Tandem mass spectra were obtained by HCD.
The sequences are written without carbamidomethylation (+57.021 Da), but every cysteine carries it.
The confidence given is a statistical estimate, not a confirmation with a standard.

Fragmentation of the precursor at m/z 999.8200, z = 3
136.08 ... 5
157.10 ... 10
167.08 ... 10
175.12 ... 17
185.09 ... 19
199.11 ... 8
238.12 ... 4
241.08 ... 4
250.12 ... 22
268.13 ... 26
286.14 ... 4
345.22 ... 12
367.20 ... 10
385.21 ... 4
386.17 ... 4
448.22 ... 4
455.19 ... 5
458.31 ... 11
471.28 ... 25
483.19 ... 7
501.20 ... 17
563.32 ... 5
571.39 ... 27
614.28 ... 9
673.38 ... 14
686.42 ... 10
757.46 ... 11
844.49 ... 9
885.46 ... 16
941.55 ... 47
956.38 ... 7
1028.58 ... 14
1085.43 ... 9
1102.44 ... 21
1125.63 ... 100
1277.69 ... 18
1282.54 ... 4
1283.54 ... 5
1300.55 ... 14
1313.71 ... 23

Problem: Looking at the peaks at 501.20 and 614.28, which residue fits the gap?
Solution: The difference is 113.08, which corresponds to leucine or isoleucine (L/I), residue mass 113.08.

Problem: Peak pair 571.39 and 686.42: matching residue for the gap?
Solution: The residue matching the gap of 115.03 is aspartate (D), residue mass 115.03.

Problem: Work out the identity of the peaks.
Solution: 175.12 [y1 +R]; 345.22 [y3 +GL]; 458.31 [y4 +L]; 571.39 [y5 +L]; 686.42 [y6 +D]; 757.46 [y7 +A]; 844.49 [y8 +S]; 941.55 [y9 +P]; 471.28 [y9(2+)]; 1028.58 [y10 +S]; 1125.63 [y11 +P]; 563.32 [y11(2+)]; 1313.71 [y13 +ST]; 185.09 [b2 +PS]; 386.17 [b4 +SN]; 501.20 [b5 +D]; 614.28 [b6 +I]; 1102.44 [b11]; 1300.55 [b13 +PT]; 167.08 [b2-18]; 483.19 [b5-18]; 956.38 [b10-17]; 1085.43 [b11-17]; 1282.54 [b13-18]; 157.10 [a2]; 199.11 [internal-PT]; 268.13 [internal-TPS-18]; 286.14 [internal-TPS]; 385.21 [internal-PSTV]; 1283.54 [b13-18+i]

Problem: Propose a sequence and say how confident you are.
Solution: {"PSSNDINGGMEPTPSTVSTPSPSADLLGLR": 0.99}

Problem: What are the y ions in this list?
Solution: y1, y3, y4, y5, y6, y7, y8, y9, y10, y11 and y13.